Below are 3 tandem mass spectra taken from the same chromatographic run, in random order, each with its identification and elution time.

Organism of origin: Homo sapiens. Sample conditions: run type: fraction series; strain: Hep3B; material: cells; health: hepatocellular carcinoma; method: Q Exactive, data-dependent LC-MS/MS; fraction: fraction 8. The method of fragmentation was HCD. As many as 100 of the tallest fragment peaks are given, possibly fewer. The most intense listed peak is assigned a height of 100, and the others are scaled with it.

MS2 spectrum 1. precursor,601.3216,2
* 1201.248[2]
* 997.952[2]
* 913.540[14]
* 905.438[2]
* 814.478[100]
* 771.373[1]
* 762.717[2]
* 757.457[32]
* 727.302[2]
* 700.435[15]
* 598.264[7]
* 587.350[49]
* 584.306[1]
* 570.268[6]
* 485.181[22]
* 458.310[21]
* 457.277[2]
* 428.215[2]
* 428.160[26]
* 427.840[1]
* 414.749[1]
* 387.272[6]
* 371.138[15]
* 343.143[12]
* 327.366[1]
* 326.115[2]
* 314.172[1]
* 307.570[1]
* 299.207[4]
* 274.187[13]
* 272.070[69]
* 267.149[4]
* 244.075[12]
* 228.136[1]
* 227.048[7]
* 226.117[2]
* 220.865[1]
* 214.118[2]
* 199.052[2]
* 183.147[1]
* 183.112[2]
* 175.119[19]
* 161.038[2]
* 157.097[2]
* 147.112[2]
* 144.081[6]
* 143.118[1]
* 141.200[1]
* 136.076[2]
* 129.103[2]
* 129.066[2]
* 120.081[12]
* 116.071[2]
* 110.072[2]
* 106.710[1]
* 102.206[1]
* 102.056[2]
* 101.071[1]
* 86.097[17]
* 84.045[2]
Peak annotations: 175.119 y1 +R; 274.187 y2 +V; 387.272 y3 +L; 458.310 y4 +A; 587.350 y5 +E; 700.435 y6 +I; 757.457 y7 +G; 814.478 y8 +G; 913.540 y9 +V; 457.277 y9 2+; 272.070 b2-NH3; 371.138 b3-NH3; 428.160 b4-NH3; 485.181 b5-NH3; 598.264 b6-NH3; 727.302 b7-NH3; 129.103 int. VG-CO; 157.097 int. VG; 214.118 int. VGG; 228.136 int. QV; 314.172 int. IEA; 84.045 imm. E-H2O; 86.097 imm. L/I; 101.071 imm. Q; 102.056 imm. E
What it could be:
- C(cam)QVGGIEALVR (95%)
RT: 40.9 min

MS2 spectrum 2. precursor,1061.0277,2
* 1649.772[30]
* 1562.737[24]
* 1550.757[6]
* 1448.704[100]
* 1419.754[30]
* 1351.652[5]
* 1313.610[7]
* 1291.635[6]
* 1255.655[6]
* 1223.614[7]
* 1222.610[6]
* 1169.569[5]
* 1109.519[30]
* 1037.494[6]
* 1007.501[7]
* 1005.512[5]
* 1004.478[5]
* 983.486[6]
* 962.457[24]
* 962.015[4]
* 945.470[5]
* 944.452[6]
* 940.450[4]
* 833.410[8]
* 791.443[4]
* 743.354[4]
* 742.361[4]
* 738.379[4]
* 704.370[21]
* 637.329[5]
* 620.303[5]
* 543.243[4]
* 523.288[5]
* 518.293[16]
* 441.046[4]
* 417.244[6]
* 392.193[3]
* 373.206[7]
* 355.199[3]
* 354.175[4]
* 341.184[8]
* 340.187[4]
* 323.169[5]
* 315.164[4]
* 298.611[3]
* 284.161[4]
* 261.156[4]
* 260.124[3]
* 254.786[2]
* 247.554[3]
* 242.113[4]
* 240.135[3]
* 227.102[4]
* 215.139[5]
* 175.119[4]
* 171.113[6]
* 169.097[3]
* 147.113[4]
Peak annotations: 147.113 y1 +K; 417.244 y4 +GNV; 518.293 y5 +T; 704.370 y6 +W; 833.410 y7 +E; 962.457 y8 +E; 1109.519 y9 +F; 1222.610 y10 +L; 1351.652 y11 +E; 1448.704 y12 +P; 1562.737 y13 +N; 1649.772 y14 +S; 171.113 b2 +VA; 944.452 y8-H2O; 240.135 b3-H2O; 341.184 b4-H2O; 215.139 int. TL; 227.102 int. PE; 242.113 int. AST-H2O; 260.124 int. AST; 315.164 int. LSN; 340.187 int. PEL; 373.206 int. ASTL; 1223.614 y10 iso1
What it could be:
- VASTLSNPELFEEWTGNVK (99%)
RT: 43.2 min

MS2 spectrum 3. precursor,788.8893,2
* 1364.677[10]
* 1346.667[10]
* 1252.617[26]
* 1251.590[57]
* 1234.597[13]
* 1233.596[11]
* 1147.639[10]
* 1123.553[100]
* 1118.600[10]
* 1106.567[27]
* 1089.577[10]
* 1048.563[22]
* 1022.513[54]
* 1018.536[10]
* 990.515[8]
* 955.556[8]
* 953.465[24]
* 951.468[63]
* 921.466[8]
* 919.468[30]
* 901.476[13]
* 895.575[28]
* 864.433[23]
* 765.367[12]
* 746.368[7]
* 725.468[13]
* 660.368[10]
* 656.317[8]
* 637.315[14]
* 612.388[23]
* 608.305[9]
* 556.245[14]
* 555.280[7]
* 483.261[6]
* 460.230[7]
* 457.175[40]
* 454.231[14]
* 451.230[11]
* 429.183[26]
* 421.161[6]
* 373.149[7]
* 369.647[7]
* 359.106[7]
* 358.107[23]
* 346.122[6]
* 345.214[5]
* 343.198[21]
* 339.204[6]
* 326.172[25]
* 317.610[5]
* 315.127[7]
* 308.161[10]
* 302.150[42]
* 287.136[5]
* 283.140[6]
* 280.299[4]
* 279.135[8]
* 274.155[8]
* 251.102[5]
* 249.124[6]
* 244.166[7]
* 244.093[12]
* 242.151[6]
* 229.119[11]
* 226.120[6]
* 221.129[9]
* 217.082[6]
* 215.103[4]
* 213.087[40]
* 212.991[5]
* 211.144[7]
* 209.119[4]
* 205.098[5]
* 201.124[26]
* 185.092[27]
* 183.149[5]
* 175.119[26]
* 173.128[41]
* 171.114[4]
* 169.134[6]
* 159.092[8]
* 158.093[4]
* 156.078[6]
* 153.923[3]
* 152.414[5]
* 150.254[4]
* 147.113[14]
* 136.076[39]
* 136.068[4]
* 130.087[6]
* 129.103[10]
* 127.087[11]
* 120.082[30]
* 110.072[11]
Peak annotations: 175.119 y1 +R; 451.230 y3 +FE; 637.315 y4 +W; 765.367 y5 +Q; 864.433 y6 +V; 951.468 y7 +S; 1022.513 y8 +A; 1123.553 y9 +T; 213.087 b2 +DP; 326.172 b3 +L; 454.231 b4 +Q; 555.280 b5 +T; 158.093 y1-NH3; 287.136 y2-NH3; 1233.596 y10-H2O; 1234.597 y10-NH3; 308.161 b3-H2O; 608.305 b6-H2O; 185.092 a2; 183.149 int. PL-CO; 211.144 int. PL; 242.151 int. LQ; 339.204 int. PLQ; 343.198 int. LQT; 120.082 imm. F; 159.092 imm. W
What it could be:
- DPLQTASVQWFER (99%)
RT: 39.8 min